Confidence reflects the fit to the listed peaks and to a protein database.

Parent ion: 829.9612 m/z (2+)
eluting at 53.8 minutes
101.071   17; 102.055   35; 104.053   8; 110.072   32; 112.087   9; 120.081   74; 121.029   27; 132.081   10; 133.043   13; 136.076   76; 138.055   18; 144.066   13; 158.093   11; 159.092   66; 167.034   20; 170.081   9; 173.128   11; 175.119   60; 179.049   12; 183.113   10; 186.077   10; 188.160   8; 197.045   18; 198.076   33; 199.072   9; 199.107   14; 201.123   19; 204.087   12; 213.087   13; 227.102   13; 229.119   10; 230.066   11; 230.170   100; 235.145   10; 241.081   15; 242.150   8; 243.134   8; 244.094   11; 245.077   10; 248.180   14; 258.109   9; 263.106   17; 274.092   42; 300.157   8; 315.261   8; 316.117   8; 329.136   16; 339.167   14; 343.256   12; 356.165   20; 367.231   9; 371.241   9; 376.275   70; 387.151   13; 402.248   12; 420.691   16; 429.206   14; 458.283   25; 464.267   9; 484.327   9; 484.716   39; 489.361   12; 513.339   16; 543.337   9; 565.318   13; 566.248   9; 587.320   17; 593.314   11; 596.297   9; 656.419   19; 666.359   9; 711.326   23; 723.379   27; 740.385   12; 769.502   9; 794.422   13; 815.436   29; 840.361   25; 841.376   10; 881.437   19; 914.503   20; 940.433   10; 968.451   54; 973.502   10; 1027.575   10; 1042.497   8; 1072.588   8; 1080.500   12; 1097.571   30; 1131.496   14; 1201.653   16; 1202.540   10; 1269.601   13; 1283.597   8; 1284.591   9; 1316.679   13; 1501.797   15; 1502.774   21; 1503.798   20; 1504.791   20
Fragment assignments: imm. E (102.06) | imm. R-NH3 (112.09) | y1-NH3 (158.09) | y1 (175.12) | whole tag (230.17) | a1 (315.26) | b1 (343.26) | y3 (402.25) | b2 (458.28) | b3 (587.32) | b5 (815.44) | b6 (914.50) | b7 (1027.58) | y9 (1072.59) | y10 (1201.65) | y11 (1316.68)
Putative IDs:
  [TMT6plex]-LDEVEVLTENLR [90%]
Molecular formula: C69[13C]4H124N17[15N]O25
Calculated monoisotopic mass: 1657.9090 Da
Explained intensity: 21%
Protein's organism: Homo sapiens
Precursor neutral mass: 1657.908 Da

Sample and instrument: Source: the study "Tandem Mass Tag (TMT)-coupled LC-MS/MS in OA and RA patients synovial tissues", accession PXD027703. Organism(s): Homo sapiens. Sample conditions: run type: fraction series; material: synovial tissue; mixed groups: rheumatoid arthritis pools and osteoarthritis pools; extract: high pH reversed-phase peptide fraction. Protein cleavage by trypsin. Spectra were recorded on Q Exactive using HCD fragmentation.